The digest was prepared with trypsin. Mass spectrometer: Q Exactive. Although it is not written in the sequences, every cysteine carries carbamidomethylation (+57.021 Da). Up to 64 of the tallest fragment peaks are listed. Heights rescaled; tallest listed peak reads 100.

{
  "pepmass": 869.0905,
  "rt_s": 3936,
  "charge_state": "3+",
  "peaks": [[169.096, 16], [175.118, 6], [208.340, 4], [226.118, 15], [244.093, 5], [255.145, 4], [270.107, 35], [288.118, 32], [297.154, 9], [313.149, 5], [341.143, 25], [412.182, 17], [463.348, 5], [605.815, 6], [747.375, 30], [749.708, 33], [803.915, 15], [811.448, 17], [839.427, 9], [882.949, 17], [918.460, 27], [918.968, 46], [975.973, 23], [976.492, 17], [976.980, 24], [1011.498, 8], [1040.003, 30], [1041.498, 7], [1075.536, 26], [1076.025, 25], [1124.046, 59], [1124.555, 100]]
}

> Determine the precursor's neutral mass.
Mass (neutral) 2604.250 Da, computed as (m/z − 1.00728) × 3.

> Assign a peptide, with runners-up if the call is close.
#1 ADTAPAGADASALPGENAVDRPSAAGPR: 99%

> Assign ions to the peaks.
169.096 -> AP internal | 175.118 -> y1 | 226.118 -> PAG internal | 244.093 -> EN internal | 255.145 -> y2-NH3 | 270.107 -> b3-H2O | 288.118 -> b3 | 297.154 -> APAG internal | 341.143 -> b4-H2O | 412.182 -> PAGAD internal | 605.815 -> y12 2+ | 747.375 -> y15 2+ | 803.915 -> y16 2+ | 811.448 -> y8 | 839.427 -> y17 2+ | 882.949 -> y18 2+ | 918.460 -> y19 2+ | 918.968 -> y19 2+ isotope | 1011.498 -> y21 2+ | 1040.003 -> y22 2+ | 1075.536 -> y23 2+ | 1124.046 -> y24 2+ | 1124.555 -> y24 2+ isotope

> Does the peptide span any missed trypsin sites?
Zero.

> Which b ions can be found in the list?
b3.